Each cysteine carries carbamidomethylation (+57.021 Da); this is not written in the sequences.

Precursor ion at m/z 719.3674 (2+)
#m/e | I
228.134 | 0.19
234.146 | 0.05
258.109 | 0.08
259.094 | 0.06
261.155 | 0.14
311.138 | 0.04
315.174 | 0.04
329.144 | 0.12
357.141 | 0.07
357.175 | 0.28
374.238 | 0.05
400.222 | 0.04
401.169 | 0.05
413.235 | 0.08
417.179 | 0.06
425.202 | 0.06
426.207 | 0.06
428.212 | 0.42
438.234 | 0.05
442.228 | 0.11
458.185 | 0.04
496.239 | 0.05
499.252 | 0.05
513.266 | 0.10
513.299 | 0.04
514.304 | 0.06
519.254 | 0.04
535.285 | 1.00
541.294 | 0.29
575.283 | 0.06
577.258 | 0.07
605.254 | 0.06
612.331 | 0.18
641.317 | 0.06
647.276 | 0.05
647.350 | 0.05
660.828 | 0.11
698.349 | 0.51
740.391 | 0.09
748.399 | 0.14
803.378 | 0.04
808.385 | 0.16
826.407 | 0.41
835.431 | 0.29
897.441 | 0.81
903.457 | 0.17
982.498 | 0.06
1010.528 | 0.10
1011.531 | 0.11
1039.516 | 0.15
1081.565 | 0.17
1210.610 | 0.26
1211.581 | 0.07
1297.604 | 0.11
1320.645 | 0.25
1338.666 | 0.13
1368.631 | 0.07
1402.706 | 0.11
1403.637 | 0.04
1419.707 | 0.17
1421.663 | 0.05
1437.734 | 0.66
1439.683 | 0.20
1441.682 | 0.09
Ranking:
- VQEALAQYPGFSK (secure)
Mods: none | Elemental formula: C66H100N16O20 | Theoretical neutral mass: 1436.7300 Da | Mass error: -6.8 ppm | Matched intensity: 69% | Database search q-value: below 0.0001 | Source protein: Metal dependent phosphohydrolase (Amuc_0937, B2UQN4) | Taxon: Akkermansia muciniphila | Order not shown by the fragments: G10-F11, S12-K13
Peak identities:
- b2+, 228.134
- y2+, 234.146
- internal-QE, 258.109
- internal-QEA, 329.144
- b3+, 357.175
- b4+, 428.212
- y4+, 438.234
- internal-QEAL, 442.228
- a5+, 513.299
- y5+, 535.285
- b5+, 541.294
- b6+, 612.331
- y12-H2O++, 660.828
- y6+, 698.349
- b7+, 740.391
- y7+, 826.407
- y8+, 897.441
- b8+, 903.457
- b9-H2O+, 982.498
- y9+, 1010.528
- y9+ iso1, 1011.531
- b10-H2O+, 1039.516
- y10+, 1081.565
- y11+, 1210.610
- y12-H2O+, 1320.645
- y12+, 1338.666
- precursor+, 1437.734
Probably co-isolated: AAEEGFSTCLINK (2+), giving y2+ 261.155, y3+ 374.238, b5+ 458.185, b6+ 605.254, y5+ 647.350, y6+ 748.399, y7+ 835.431, y11+ 1297.604

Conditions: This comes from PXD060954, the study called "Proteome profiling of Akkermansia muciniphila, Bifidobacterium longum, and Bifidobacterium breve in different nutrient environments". The biological material was derived from Akkermansia muciniphila ATCC BAA-835. Conditions of this sample: strain: ATCC BAA-835; treatment: monoculture; medium: BHI base medium; material: cell pellet; time: 24 h. Digest: trypsin. Mass spectrometer: timsTOF Pro.